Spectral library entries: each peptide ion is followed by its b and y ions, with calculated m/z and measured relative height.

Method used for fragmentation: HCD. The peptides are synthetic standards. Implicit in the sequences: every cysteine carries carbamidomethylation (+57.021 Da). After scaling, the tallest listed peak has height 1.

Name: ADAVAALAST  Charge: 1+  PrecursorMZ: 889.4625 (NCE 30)
187.071, 0.05 "b2"
207.098, 0.05 "y2"
258.108, 0.40 "b3"
278.135, 0.03 "y3"
357.177, 0.37 "b4"
391.219, 0.02 "y4"
428.214, 0.73 "b5"
462.256, 0.02 "y5"
499.251, 1.00 "b6"
612.335, 0.52 "b7"
683.372, 0.11 "b8"
770.404, 0.02 "b9"

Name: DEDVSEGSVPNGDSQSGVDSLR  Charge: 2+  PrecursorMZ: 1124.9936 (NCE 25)
175.119, 0.02 "y1"
245.077, 0.01 "b2"
360.104, 0.07 "b3"
375.235, 0.03 "y3"
459.172, 0.07 "b4"
490.262, 0.04 "y4"
546.204, 0.03 "b5"
646.352, 0.03 "y6"
666.313, 0.04 "y13++"
675.247, 0.03 "b6"
715.847, 0.01 "y14++"
732.268, 0.04 "b7"
733.384, 0.03 "y7"
819.300, 0.07 "b8"
852.395, 0.02 "y17++"
861.442, 0.01 "y8"
895.911, 0.05 "y18++"
918.369, 0.08 "b9"
948.474, 0.05 "y9"
1120.523, 0.04 "y11"
1234.566, 0.02 "y12"
1331.619, 1.00 "y13"
1430.687, 0.07 "y14"
1517.719, 0.03 "y15"
1574.740, 0.07 "y16"
1703.783, 0.02 "y17"
1790.815, 0.03 "y18"

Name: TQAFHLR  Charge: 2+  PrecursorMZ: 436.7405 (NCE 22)
175.119, 0.05 "y1"
230.114, 0.47 "b2"
288.203, 0.05 "y2"
301.151, 0.13 "b3"
322.187, 0.06 "y5++"
386.217, 0.11 "y6++"
425.262, 0.13 "y3"
448.219, 0.02 "b4"
572.330, 0.23 "y4"
585.278, 0.03 "b5"
643.367, 1.00 "y5"
698.362, 0.03 "b6"
771.426, 0.02 "y6"

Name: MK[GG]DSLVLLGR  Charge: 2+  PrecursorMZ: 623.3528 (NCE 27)
175.119, 0.08 "y1"
232.140, 0.19 "y2"
345.224, 0.15 "y3"
374.186, 0.19 "b2"
458.309, 0.27 "y4"
489.213, 0.09 "b3"
557.377, 0.15 "y5"
557.833, 0.26 "y9++"
670.461, 0.08 "y6"
689.329, 0.08 "b5"
757.493, 0.25 "y7"
788.397, 0.12 "b6"
872.520, 1.00 "y8"
901.481, 0.13 "b7"
1014.565, 0.13 "b8"
1114.658, 0.07 "y9"

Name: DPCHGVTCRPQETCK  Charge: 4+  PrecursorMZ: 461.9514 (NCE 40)
147.113, 0.45 "y1"
213.087, 0.10 "b2"
255.592, 0.03 "b4++"
307.143, 0.67 "y2"
373.118, 0.05 "b3"
381.676, 0.05 "y6++"
408.191, 0.33 "y3"
459.727, 0.13 "y7++"
464.176, 0.04 "b8++"
491.563, 0.15 "y12+++"
537.234, 0.13 "y4"
539.742, 0.51 "y8++"
567.198, 0.04 "b5"
590.266, 1.00 "y9++"
639.800, 0.09 "y10++"
668.311, 0.42 "y11++"
736.840, 0.18 "y12++"
762.345, 0.28 "y6"
918.446, 0.05 "y7"
1078.477, 0.05 "y8"
1179.525, 0.08 "y9"
1335.614, 0.05 "y11"

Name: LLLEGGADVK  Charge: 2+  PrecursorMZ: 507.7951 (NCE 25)
147.113, 0.03 "y1"
227.175, 1.00 "b2"
246.181, 0.15 "y2"
340.259, 0.13 "b3"
361.208, 0.02 "y3"
394.711, 0.25 "y8++"
451.253, 0.06 "y9++"
469.302, 0.05 "b4"
489.267, 0.04 "y5"
546.288, 0.34 "y6"
675.331, 0.35 "y7"
769.409, 0.02 "b8"
788.415, 0.83 "y8"
901.499, 0.08 "y9"

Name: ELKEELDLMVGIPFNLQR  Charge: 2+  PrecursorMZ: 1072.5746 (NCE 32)
175.119, 0.13 "y1"
303.178, 0.05 "y2"
371.229, 0.04 "b3"
416.262, 0.04 "y3"
500.271, 0.16 "b4"
530.305, 0.04 "y4"
629.314, 0.11 "b5"
742.398, 0.08 "b6"
774.426, 1.00 "y6"
857.425, 0.08 "b7"
887.510, 0.09 "y7"
944.531, 0.83 "y8"
951.511, 0.08 "y16++"
970.509, 0.08 "b8"
1043.600, 0.49 "y9"
1101.550, 0.06 "b9"
1174.640, 0.53 "y10"
1200.618, 0.06 "b10"
1257.640, 0.04 "b11"
1287.724, 0.32 "y11"
1370.724, 0.04 "b12"
1402.751, 0.40 "y12"
1515.835, 0.19 "y13"
1644.878, 0.16 "y14"
1773.920, 0.19 "y15"

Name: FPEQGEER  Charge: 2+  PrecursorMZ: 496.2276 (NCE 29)
175.119, 0.05 "y1"
245.128, 0.08 "b2"
304.162, 0.10 "y2"
374.171, 0.05 "b3"
422.693, 1.00 "y7++"
490.226, 0.15 "y4"
502.230, 0.01 "b4"
618.284, 0.22 "y5"
688.294, 0.02 "b6"
747.327, 0.34 "y6"
844.380, 0.16 "y7"

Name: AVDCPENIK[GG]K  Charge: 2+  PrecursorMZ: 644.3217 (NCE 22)
147.113, 0.15 "y1"
171.113, 0.17 "b2"
286.140, 0.15 "b3"
389.251, 0.10 "y2"
421.740, 0.13 "y6++"
446.170, 0.24 "b4"
501.755, 0.36 "y7++"
502.335, 0.04 "y3"
559.269, 0.67 "y8++"
608.803, 0.09 "y9++"
616.378, 0.07 "y4"
672.266, 0.02 "b6"
745.420, 0.04 "y5"
786.309, 0.02 "b7"
842.473, 1.00 "y6"
899.393, 0.08 "b8"
1002.504, 0.19 "y7"
1117.531, 0.44 "y8"
1141.531, 0.16 "b9"

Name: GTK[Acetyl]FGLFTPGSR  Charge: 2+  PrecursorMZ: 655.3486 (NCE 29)
159.076, 0.01 "b2"
175.119, 0.02 "y1"
319.172, 0.02 "y3"
329.182, 0.32 "b3"
416.225, 0.56 "y4"
476.250, 0.08 "b4"
517.273, 0.34 "y5"
533.272, 0.03 "b5"
576.314, 0.13 "y10++"
646.356, 0.22 "b6"
664.341, 0.55 "y6"
777.425, 0.17 "y7"
793.424, 0.02 "b7"
834.447, 1.00 "y8"
894.472, 0.03 "b8"
981.515, 0.85 "y9"
1151.621, 0.04 "y10"

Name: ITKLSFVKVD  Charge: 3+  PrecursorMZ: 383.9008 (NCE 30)
134.045, 0.13 "y1"
215.139, 0.05 "b2"
230.642, 0.01 "y4++"
233.113, 0.33 "y2"
304.176, 0.02 "y5++"
343.234, 0.51 "b3"
361.208, 1.00 "y3"
456.318, 0.03 "b4"
460.277, 0.44 "y4"
468.282, 0.31 "y8++"
518.805, 0.35 "y9++"
607.345, 0.16 "y5"
690.419, 0.02 "b6"
694.377, 0.45 "y6"
807.461, 0.53 "y7"
935.556, 0.01 "y8"

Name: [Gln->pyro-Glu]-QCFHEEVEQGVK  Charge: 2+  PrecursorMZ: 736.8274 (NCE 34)
147.113, 0.77 "y1"
246.181, 0.20 "y2"
272.070, 0.27 "b2"
303.203, 0.45 "y3"
407.645, 0.03 "b6++"
431.261, 0.28 "y4"
457.179, 0.02 "b7++"
521.700, 0.03 "b8++"
527.762, 0.54 "y9++"
556.197, 0.75 "b4"
560.304, 0.24 "y5"
601.296, 0.08 "y10++"
614.240, 0.06 "b10++"
659.372, 0.16 "y6"
685.240, 0.68 "b5"
788.415, 0.38 "y7"
814.282, 1.00 "b6"
913.351, 0.68 "b7"
917.457, 0.62 "y8"
1042.393, 0.49 "b8"
1054.516, 0.18 "y9"
1170.452, 0.15 "b9"
1201.585, 0.05 "y10"
1227.474, 0.40 "b10"
1326.542, 0.06 "b11"